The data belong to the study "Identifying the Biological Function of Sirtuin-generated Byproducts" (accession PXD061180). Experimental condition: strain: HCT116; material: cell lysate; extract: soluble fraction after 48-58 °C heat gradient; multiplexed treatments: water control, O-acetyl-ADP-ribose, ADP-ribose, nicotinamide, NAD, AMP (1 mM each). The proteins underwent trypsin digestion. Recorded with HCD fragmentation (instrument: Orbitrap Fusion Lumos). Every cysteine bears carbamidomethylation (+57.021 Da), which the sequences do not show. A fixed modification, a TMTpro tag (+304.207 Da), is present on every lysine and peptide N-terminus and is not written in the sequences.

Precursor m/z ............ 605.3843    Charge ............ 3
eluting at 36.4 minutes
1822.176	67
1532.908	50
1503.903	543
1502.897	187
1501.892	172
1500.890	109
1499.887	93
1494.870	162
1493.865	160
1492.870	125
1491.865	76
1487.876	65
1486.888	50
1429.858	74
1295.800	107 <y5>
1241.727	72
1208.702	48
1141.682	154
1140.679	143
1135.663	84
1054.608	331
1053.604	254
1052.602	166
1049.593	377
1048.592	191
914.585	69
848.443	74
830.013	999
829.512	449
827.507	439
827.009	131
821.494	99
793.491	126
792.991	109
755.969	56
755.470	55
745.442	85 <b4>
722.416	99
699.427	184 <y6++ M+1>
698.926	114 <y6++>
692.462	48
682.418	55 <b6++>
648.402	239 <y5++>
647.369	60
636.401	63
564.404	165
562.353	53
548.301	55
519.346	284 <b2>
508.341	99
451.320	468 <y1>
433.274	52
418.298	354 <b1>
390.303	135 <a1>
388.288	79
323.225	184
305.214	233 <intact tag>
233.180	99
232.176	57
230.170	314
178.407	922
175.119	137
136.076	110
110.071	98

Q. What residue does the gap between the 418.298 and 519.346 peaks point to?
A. For a gap of 101.048, the match is threonine (T), with residue mass 101.048.

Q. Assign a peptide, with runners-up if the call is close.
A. LTPEWKK (firm)

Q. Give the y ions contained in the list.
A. y1, y5 and y6.

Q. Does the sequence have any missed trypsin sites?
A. missed=1; after K6.

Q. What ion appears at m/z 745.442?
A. m/z 745.442 = b4; the first 4 residues (LTPE), charge 1+.

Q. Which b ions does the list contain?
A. b1, b2, b4 and b6.